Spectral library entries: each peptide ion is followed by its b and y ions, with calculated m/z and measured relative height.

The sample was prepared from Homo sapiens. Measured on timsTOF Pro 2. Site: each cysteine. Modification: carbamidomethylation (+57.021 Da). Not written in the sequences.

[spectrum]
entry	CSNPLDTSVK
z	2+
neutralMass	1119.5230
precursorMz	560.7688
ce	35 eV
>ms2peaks
246.181, 69% [y2]
333.213, 28% [y3]
362.113, 52% [b3]
434.261, 57% [y4]
549.288, 52% [y5]
662.372, 37% [y6]
759.425, 100% [y7]
873.468, 48% [y8]
960.500, 29% [y9]

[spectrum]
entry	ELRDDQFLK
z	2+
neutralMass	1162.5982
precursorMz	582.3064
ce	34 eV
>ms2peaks
399.235, 45% [b3]
407.265, 27% [y3]
514.262, 47% [b4]
629.289, 100% [b5]
757.348, 67% [b6]
904.416, 62% [b7]
1017.500, 63% [b8]
1034.563, 51% [y8]

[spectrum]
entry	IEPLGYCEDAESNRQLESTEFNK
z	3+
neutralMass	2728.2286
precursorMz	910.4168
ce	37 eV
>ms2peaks
243.134, 60% [b2]
340.187, 40% [b3]
408.224, 18% [y3]
453.271, 42% [b4]
510.292, 55% [b5]
673.356, 38% [b6]
683.341, 36% [y11++]
833.386, 37% [b7]
854.389, 27% [y7]
884.411, 50% [y15++]
1028.948, 39% [y17++]
1110.479, 71% [y18++]
1138.990, 46% [y19++]
1244.058, 100% [y21++]
1308.580, 6% [y22++]

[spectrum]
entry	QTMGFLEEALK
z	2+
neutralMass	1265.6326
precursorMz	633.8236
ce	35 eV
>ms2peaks
260.197, 73% [y2]
331.234, 87% [y3]
460.277, 61% [y4]
565.244, 100% [b5]
589.319, 56% [y5]
702.403, 50% [y6]
849.472, 58% [y7]
906.493, 43% [y8]
1037.534, 64% [y9]

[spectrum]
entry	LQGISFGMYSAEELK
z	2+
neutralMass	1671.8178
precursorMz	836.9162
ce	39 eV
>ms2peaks
242.150, 81% [b2]
299.171, 75% [b3]
412.255, 74% [b4]
589.319, 31% [y5]
676.351, 65% [y6]
703.377, 44% [b7]
839.415, 73% [y7]
970.455, 21% [y8]
1027.476, 43% [y9]
1174.545, 63% [y10]
1261.577, 100% [y11]
1431.682, 41% [y13]

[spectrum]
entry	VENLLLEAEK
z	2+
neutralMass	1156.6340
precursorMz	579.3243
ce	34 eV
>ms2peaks
343.161, 48% [b3]
456.245, 80% [b4]
589.319, 100% [y5]
702.403, 75% [y6]
815.487, 57% [y7]
929.530, 54% [y8]
1058.573, 30% [y9]

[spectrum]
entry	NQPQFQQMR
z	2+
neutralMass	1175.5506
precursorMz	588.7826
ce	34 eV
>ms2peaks
243.109, 82% [b2]
306.159, 41% [y2]
434.218, 54% [y3]
562.277, 74% [y4]
615.289, 53% [b5]
709.345, 34% [y5]
837.404, 37% [y6]
934.456, 100% [y7]

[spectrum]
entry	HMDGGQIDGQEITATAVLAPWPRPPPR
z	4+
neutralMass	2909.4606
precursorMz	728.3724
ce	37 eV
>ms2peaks
466.277, 72% [y4]
537.304, 67% [y9++]
584.738, 75% [b11++]
626.235, 53% [b6]
643.380, 100% [y11++]
678.899, 70% [y12++]
719.431, 19% [y6]
729.422, 45% [y13++]
739.319, 92% [b7]
764.941, 38% [y14++]
815.465, 49% [y15++]
854.346, 75% [b8]
872.007, 89% [y16++]
905.510, 40% [y7]
911.368, 53% [b9]
936.528, 17% [y17++]
1000.557, 41% [y18++]
1002.563, 59% [y8]
1039.426, 47% [b10]
1073.600, 16% [y9]
1086.582, 53% [y20++]
1168.469, 16% [b11]
1186.684, 22% [y10]
1356.790, 34% [y12]

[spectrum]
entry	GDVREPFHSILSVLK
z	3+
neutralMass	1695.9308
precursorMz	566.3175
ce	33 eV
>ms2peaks
260.197, 31% [y2]
428.225, 12% [b4]
446.297, 62% [y4]
469.728, 29% [b8++]
513.244, 48% [b9++]
557.268, 58% [b5]
559.381, 20% [y5]
569.786, 100% [b10++]
570.842, 21% [y10++]
626.328, 36% [b11++]
654.321, 49% [b6]
672.465, 42% [y6]
759.497, 78% [y7]
762.948, 29% [y13++]
801.389, 25% [b7]
896.556, 41% [y8]
938.448, 27% [b8]
1140.678, 69% [y10]